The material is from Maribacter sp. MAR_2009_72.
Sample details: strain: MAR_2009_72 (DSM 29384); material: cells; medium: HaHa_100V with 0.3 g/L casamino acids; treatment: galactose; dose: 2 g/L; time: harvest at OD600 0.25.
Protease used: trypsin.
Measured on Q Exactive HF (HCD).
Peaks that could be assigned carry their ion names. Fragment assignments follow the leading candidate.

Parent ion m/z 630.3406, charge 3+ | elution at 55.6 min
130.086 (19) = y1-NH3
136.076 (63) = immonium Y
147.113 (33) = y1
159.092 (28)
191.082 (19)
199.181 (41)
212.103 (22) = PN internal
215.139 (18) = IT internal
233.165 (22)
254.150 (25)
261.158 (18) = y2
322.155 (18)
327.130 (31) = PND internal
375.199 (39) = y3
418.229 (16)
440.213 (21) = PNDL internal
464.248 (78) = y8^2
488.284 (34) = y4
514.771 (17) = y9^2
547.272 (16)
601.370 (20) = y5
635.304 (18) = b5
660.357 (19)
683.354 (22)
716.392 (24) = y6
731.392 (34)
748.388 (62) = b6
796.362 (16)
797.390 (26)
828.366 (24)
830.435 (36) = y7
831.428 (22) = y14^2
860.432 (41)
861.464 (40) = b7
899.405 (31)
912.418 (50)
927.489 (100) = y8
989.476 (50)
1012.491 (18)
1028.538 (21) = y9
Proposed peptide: VKEDYLITPNDLINNK
Reliability: 0.99
Intensity explained: 59%
Cleavages seen: 12 of 15
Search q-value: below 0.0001
Precursor neutral mass: 1888.000 Da
Order taken from the database: V1-K2, E3-Y5